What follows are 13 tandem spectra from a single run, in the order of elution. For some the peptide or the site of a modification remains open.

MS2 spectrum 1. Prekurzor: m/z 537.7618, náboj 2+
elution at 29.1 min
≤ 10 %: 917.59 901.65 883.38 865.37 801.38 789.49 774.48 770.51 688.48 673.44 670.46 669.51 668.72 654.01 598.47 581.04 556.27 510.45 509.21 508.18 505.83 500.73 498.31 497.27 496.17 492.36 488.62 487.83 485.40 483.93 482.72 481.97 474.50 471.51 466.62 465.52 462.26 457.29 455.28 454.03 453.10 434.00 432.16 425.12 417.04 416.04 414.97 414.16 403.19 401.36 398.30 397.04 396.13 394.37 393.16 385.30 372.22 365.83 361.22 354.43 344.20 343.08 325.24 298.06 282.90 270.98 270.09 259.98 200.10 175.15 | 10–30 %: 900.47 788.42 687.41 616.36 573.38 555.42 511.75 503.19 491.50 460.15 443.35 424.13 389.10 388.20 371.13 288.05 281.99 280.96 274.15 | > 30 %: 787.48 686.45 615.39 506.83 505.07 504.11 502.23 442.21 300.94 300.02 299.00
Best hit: DD(cam)TALNNVR
ID confidence: very weak
Also possible: D(cam)DTALNNVR [very weak]; (cam)-DDTALNNVR [very weak]
Same sequence; the site is what is uncertain.
Annotated peaks (top candidate):
- 502.23: y4
- 615.39: y5
- 787.48: y7
- 442.21: b4-H2O
- 686.45: y6
- 503.19: y4 isotope
- 288.05: b2
- 389.10: b3
- 388.20: y3
- 616.36: y5 isotope
- 460.15: b4
- 443.35: b4-H2O isotope
- 900.47: b8
- 788.42: y7 isotope
- 687.41: y6 isotope
- 371.13: b3-H2O
- 274.15: y2
- 573.38: b5
- 901.65: b8 isotope
- 175.15: y1
- 801.38: b7
- 883.38: b8-NH3
- 270.09: b2-H2O
- 372.22: b3-H2O isotope
- 361.22: a3

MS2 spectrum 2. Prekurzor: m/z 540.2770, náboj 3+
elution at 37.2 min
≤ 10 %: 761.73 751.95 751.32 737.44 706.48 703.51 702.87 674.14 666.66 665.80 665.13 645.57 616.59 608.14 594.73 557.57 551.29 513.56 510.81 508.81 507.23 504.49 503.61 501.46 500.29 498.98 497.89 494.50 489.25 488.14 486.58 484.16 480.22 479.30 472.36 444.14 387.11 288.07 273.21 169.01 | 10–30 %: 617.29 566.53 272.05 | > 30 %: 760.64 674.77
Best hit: VDD(cam)TSSAFITPRPR
ID confidence: weak
Also possible: VD(cam)DTSSAFITPRPR [very weak]
Same sequence; the site is what is uncertain.
Annotated peaks (top candidate):
- 674.77: b12++
- 760.64: y13++
- 617.29: y11++
- 566.53: y10++
- 272.05: y2
- 702.87: y12++
- 488.14: b4
- 387.11: b3

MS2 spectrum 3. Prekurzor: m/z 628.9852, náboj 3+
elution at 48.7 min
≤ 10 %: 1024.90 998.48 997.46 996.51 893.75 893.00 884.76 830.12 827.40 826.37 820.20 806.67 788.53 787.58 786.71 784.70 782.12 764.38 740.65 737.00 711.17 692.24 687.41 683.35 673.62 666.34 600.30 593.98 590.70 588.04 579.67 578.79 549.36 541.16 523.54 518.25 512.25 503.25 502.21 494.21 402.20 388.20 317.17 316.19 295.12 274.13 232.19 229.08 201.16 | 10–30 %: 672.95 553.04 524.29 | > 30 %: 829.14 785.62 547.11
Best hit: VESPQGLRDDTALN(deam)NVR
ID confidence: moderate
Also possible: VESPQGLRDDTALNN(deam)VR [very weak]
Same sequence; the site is what is uncertain.
Protein's organism: Gallus gallus
Annotated peaks (top candidate):
- 829.14: y15++
- 547.11: y15-H2O+++
- 785.62: y14++
- 553.04: y15+++
- 524.29: b5-NH3 or y14+++
- 672.95: y12++
- 893.75: y16++
- 229.08: b2
- 541.16: b5
- 588.04: y10++
- 503.25: y4
- 201.16: a2
- 788.53: y7
- 578.79: y10-H2O++
- 316.19: b3
- 274.13: y2
- 687.41: y6

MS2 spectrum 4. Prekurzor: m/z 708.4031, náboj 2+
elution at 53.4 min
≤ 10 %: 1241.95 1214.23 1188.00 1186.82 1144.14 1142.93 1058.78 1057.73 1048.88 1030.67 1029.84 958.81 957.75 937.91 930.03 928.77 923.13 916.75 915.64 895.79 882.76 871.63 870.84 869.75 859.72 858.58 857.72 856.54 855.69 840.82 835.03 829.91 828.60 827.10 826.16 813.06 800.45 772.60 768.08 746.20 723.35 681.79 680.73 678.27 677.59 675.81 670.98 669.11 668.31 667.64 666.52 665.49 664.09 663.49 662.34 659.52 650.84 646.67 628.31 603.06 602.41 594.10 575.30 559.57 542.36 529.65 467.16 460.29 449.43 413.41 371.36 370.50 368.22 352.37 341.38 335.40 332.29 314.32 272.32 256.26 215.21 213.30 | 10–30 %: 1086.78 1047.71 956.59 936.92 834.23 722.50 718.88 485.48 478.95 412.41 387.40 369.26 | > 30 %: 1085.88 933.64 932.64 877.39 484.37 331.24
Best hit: VLRDPIYVE(cam)VR
ID confidence: weak
Annotated peaks:
- 932.64: y7
- 484.37: b4
- 933.64: y7 isotope
- 956.59: b8
- 1047.71: y8
- 722.50: y5
- 369.26: b3
- 485.48: b4 isotope
- 478.95: b8++
- 1048.88: y8 isotope
- 559.57: y4
- 957.75: b8 isotope
- 857.72: b7
- 460.29: y3
- 677.59: b6-NH3
- 915.64: y7-NH3
- 858.58: b7 isotope
- 352.37: b3-NH3
- 542.36: y4-NH3
- 723.35: y5 isotope
- 916.75: y7-NH3 isotope
- 213.30: b2
- 256.26: y2-H2O
- 341.38: a3

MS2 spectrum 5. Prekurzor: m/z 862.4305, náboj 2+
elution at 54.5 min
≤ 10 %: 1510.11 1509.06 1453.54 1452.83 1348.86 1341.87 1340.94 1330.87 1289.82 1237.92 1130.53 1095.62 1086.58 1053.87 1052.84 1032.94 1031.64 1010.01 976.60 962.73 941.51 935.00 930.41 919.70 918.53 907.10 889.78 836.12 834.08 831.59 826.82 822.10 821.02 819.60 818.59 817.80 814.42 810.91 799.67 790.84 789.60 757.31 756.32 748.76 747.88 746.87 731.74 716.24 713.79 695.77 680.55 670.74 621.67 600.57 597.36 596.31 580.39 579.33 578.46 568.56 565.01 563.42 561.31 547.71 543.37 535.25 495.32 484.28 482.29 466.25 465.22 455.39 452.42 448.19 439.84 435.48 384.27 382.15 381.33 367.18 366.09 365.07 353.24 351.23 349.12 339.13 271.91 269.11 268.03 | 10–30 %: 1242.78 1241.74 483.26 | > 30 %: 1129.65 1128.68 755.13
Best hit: TNPAVIPIEC(cam)H(cam)YPR
ID confidence: strong
Elemental formula: C76H118N22O22S; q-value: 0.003; Protein's organism: Gallus gallus
Annotated peaks:
- 1128.68: y8
- 1129.65: y8 isotope
- 755.13: y12++
- 1241.74: y9
- 1242.78: y9 isotope
- 483.26: b5
- 596.31: b6
- 1340.94: y10
- 579.33: b6-NH3
- 466.25: b5-NH3
- 621.67: y9++
- 578.46: b6-H2O
- 465.22: b5-H2O
- 565.01: y8++
- 384.27: b4
- 597.36: b6 isotope
- 484.28: b5 isotope
- 367.18: b4-NH3
- 1341.87: y10 isotope
- 1031.64: y7
- 435.48: y3
- 580.39: b6-NH3 isotope

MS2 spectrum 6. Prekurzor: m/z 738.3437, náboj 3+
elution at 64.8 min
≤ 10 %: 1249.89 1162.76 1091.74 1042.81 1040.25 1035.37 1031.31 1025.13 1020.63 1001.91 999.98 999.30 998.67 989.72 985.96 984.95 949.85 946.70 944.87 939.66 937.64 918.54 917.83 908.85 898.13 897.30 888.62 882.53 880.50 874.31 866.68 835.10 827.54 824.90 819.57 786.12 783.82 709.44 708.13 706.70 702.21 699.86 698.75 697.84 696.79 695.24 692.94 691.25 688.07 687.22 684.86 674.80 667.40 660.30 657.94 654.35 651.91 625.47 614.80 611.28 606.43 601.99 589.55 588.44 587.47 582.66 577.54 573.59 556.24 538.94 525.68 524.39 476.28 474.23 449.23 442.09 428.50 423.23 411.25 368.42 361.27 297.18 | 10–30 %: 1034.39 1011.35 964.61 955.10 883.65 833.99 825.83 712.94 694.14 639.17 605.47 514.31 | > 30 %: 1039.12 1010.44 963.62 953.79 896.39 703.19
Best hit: HGLDNYRGYSLGNW(diox)VC(cam)AAK
ID confidence: strong
Elemental formula: C96H141N29O30S; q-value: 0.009; Protein's organism: Gallus gallus
Annotated peaks:
- 896.39: y15++ or b8-NH3
- 953.79: y16++
- 1010.44: y17++
- 1034.39: b18++
- 639.17: b11++
- 937.64: y8
- 998.67: b17++
- 423.23: b4
- 449.23: y4
- 880.50: y7

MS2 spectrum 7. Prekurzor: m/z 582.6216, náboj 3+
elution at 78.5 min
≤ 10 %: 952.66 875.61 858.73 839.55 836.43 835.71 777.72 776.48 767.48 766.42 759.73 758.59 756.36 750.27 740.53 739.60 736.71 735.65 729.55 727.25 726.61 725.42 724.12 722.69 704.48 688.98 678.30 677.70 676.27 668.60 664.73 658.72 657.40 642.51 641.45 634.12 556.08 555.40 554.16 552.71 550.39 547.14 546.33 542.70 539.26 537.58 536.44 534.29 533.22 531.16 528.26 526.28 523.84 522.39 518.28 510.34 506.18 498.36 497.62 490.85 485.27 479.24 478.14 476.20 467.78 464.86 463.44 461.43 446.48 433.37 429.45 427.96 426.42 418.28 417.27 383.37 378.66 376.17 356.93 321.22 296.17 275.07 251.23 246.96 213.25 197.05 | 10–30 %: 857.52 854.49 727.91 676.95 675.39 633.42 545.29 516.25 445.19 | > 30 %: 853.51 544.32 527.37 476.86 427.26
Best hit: EYTSVITVPN(deam)GGHWGK
ID confidence: very weak
Annotated peaks:
- 427.26: y8++
- 544.32: b10-H2O++
- 853.51: y8
- 527.37: y4
- 476.86: y9++
- 633.42: y12++
- 676.95: y13++
- 675.39: b6-H2O
- 854.49: y8 isotope
- 776.48: b7-H2O
- 376.17: b3-H2O
- 641.45: y6
- 756.36: y7
- 528.26: y4 isotope
- 952.66: y9
- 676.27: b6-H2O isotope
- 642.51: y6 isotope

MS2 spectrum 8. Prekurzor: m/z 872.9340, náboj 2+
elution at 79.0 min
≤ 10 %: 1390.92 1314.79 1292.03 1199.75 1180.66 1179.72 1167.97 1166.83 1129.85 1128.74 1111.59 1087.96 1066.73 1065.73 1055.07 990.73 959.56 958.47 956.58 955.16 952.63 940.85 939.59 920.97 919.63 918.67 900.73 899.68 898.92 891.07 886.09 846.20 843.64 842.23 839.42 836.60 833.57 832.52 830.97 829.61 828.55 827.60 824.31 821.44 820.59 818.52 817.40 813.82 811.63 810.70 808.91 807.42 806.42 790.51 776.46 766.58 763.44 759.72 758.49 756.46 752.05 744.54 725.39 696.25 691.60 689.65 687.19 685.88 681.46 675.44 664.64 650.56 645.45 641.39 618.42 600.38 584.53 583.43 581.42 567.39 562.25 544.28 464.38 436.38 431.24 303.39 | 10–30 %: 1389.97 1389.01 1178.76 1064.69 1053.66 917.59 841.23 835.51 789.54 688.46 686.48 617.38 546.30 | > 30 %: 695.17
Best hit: unidentified

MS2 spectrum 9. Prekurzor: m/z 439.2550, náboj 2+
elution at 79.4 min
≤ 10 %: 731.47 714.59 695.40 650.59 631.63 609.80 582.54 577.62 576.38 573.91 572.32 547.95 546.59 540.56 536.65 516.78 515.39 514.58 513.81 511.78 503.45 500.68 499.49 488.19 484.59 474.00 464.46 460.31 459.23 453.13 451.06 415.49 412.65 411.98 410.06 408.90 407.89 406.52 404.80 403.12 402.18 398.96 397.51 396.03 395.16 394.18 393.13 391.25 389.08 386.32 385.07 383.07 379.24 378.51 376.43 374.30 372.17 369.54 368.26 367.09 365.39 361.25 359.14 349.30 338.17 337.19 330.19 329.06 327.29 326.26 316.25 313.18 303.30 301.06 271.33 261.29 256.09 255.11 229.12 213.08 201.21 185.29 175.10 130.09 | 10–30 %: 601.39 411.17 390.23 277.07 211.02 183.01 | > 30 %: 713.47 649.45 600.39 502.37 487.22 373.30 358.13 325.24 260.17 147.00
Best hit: EVFELLK
ID confidence: very strong
Elemental formula: C42H68N8O12; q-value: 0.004
Annotated peaks:
- 373.30: y3
- 713.47: b6-H2O
- 502.37: y4
- 600.39: b5-H2O
- 325.24: y5++
- 260.17: y2
- 649.45: y5
- 487.22: b4-H2O
- 358.13: b3-H2O
- 147.00: y1
- 211.02: b2-H2O
- 601.39: b5-H2O isotope
- 201.21: a2
- 130.09: y1-NH3
- 503.45: y4 isotope
- 374.30: y3 isotope
- 714.59: b6-H2O isotope
- 650.59: y5 isotope
- 488.19: b4-H2O isotope
- 359.14: b3-H2O isotope
- 229.12: b2

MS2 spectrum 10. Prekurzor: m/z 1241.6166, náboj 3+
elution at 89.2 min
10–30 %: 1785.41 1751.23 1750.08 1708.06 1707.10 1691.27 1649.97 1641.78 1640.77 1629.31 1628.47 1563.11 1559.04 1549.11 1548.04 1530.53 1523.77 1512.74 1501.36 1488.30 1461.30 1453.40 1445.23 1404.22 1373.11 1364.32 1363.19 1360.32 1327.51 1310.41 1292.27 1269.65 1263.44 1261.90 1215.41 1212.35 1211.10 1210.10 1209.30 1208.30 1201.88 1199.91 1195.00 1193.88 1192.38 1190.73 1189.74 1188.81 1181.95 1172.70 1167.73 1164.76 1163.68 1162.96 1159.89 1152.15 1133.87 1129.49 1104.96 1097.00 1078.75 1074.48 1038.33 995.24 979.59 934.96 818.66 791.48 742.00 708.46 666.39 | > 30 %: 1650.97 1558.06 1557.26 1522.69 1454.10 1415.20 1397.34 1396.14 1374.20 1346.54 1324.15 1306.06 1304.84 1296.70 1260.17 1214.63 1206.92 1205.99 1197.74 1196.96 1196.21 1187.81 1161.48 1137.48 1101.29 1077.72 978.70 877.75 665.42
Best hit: HSSLNAAHNTVTFAAGLH(cam)EC(cam)GSVVQVTPDTLIYR
ID confidence: very weak
Also possible: HSSLNAAHNTVTFAAGLHE(cam)C(cam)GSVVQVTPDTLIYR [very weak]
Same sequence; the site is what is uncertain.
Annotated peaks (top candidate):
- 1205.99: y10
- 665.42: y5
- 978.70: y8
- 1206.92: y10 isotope
- 1101.29: y19++
- 1077.72: y9
- 1557.26: y28++
- 877.75: y7
- 1304.84: y11
- 1196.21: y33+++
- 1396.14: y25++
- 1078.75: y9 isotope
- 666.39: y5 isotope
- 979.59: y8 isotope
- 1453.40: y26++
- 1649.97: y30++
- 818.66: b8
- 1750.08: y32++
- 1548.04: y14

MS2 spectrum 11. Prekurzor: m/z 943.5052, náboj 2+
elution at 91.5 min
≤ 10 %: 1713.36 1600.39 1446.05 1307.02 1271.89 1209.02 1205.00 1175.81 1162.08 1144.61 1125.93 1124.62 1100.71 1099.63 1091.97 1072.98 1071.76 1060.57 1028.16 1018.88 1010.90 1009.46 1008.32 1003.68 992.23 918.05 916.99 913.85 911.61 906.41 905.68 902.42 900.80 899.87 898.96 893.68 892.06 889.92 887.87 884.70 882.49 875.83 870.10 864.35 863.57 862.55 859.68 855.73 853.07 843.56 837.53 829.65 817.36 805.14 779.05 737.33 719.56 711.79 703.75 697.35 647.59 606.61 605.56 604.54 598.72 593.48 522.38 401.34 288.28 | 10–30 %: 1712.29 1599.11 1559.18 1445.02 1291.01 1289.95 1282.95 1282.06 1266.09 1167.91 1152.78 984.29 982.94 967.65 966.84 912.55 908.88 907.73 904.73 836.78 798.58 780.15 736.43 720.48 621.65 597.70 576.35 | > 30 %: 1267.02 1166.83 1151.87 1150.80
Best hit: TLINYDPSP(ox)ASNPVIIR
ID confidence: weak
Also possible: TLINYDP(ox)SPASNPVIIR [very weak]
Same sequence; the site is what is uncertain.
Annotated peaks (top candidate):
- 1166.83: y11
- 1167.91: y11 isotope
- 1282.06: y12
- 982.94: y9
- 597.70: y5
- 720.48: b6
- 904.73: b8
- 1289.95: b12
- 1559.18: y14
- 798.58: y7
- 780.15: y14++
- 1712.29: b16
- 1599.11: b15
- 1445.02: y13
- 836.78: y15++
- 1282.95: y12 isotope
- 1291.01: b12 isotope
- 905.68: b8 isotope
- 711.79: y6
- 1175.81: b11
- 401.34: y3
- 598.72: y5 isotope
- 1271.89: b12-H2O
- 703.75: b6-NH3
- 1446.05: y13 isotope
- 1713.36: b16 isotope
- 1071.76: b10-NH3

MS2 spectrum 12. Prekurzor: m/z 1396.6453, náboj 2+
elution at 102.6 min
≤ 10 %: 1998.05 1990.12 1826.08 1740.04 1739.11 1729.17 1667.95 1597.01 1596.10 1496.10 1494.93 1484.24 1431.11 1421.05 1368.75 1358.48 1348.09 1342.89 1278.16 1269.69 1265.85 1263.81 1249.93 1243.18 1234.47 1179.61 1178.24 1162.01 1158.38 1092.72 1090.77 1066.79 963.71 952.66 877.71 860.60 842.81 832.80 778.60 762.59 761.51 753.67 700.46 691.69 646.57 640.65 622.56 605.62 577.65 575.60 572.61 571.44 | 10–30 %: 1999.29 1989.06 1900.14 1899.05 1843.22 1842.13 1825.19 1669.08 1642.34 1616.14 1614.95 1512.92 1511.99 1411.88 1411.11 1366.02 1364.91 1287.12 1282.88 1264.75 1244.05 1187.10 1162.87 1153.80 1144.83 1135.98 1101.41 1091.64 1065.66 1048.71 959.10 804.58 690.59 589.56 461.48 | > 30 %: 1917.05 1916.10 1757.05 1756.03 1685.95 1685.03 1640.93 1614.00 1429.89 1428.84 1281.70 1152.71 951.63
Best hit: GYSLGNWVC(cam)AAK(cam)FESNFNTQATNR
ID confidence: strong
Elemental formula: C121H178N36O39S; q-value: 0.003; Protein's organism: Gallus gallus
Annotated peaks:
- 1428.84: y12
- 1916.10: y16
- 1614.00: y13
- 1917.05: y16 isotope
- 1152.71: y10
- 1281.70: y11
- 1756.03: y15
- 1429.89: y12 isotope
- 1685.03: y14
- 1685.95: y14 isotope
- 951.63: y8
- 1640.93: b14
- 1757.05: y15 isotope
- 1511.99: b13
- 1614.95: y13 isotope
- 1101.41: y18++
- 1153.80: y10 isotope
- 1282.88: y11 isotope
- 1065.66: y9
- 1091.64: b10-NH3
- 1364.91: b12
- 1264.75: y11-NH3
- 1366.02: b12 isotope
- 1411.88: y12-NH3
- 804.58: y7
- 690.59: y6
- 1900.14: y16-NH3 isotope
- 1842.13: b16
- 1899.05: y16-NH3
- 1512.92: b13 isotope
- 461.48: y4
- 1989.06: b17
- 589.56: y5
- 1048.71: y9-NH3
- 1843.22: b16 isotope
- 1092.72: b10-NH3 isotope
- 761.51: b7-NH3
- 952.66: y8 isotope
- 1990.12: b17 isotope
- 877.71: b8
- 691.69: y6 isotope
- 1263.81: y11-H2O
- 1243.18: y21++
- 860.60: b8-NH3
- 1998.05: y17-NH3
- 1494.93: b13-NH3
- 778.60: b7
- 1739.11: y15-NH3
- 1667.95: y14-NH3
- 1179.61: b11
- 1496.10: b13-NH3 isotope
- 1265.85: y11-NH3 isotope
- 1090.77: b10-H2O
- 571.44: y5-H2O
- 1740.04: y15-NH3 isotope
- 1066.79: y9 isotope

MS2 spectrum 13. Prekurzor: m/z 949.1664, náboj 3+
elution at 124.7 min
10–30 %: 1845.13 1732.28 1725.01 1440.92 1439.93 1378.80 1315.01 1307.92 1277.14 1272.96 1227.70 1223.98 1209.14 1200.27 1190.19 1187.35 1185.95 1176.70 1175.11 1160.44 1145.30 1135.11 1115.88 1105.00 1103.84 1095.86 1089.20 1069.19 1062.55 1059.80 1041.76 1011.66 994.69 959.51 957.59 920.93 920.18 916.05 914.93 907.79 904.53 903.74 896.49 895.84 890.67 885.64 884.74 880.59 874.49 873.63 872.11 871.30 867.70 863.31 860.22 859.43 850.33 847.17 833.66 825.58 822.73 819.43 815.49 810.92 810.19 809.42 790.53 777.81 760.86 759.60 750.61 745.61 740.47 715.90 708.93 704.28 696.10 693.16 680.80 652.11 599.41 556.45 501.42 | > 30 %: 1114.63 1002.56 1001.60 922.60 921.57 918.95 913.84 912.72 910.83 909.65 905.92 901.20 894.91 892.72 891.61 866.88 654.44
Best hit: ILELPYASGDLSM(ox)LVLLPDEVSGLER
ID confidence: very weak
Also possible: ILELP(ox)YASGDLSMLVLLPDEVSGLER [very weak]
Same sequence; the site is what is uncertain.
Annotated peaks (top candidate):
- 866.88: b16++
- 1001.60: y9
- 1114.63: y10
- 810.19: b15++
- 1845.13: b17
- 501.42: y9++
- 1227.70: y11
- 1439.93: y13

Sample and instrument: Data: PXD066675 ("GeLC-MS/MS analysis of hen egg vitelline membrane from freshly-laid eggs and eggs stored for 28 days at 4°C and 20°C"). Source organism: Gallus gallus. The sample: strain: Lohmann Tradition laying hens; material: egg vitelline membrane; time: 28 days storage; treatment: storage at 4 °C. Peptides were generated by digestion with trypsin. The instrument was LTQ Orbitrap Velos. Expect fragment mass errors of up to 0.5 m/z.